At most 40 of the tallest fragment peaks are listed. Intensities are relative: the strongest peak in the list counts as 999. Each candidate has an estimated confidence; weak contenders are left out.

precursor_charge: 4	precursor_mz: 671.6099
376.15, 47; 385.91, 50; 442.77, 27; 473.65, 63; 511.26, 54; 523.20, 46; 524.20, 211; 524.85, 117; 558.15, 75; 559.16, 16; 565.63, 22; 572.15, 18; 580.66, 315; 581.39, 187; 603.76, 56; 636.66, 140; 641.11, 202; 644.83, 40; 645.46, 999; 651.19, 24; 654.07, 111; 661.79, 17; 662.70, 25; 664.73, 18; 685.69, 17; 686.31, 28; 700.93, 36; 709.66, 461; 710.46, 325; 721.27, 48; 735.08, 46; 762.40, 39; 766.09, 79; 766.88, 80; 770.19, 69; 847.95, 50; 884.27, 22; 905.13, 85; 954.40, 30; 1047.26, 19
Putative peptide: (+229.16)-TNLIVNYLPQNM(+57.02)TQDEFK(+229.16) [30%]; or something unlisted [70%]
Peak assignments: 376.15 = y1 | 523.20 = y2 | 524.20 = b7++ | 558.15 = b3 | 559.16 = b3 13C | 580.66 = b8++ | 762.40 = y10++ | 770.19 = b5 | 884.27 = b6

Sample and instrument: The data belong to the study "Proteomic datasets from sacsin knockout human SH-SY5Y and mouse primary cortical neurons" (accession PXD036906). The origin of the sample is Mus musculus. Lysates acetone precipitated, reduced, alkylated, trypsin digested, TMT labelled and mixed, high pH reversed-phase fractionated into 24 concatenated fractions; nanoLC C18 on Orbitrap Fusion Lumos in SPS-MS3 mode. The proteins were cleaved with trypsin. MS2 fragmentation method: CID. Fragment tolerance: 0.5 m/z.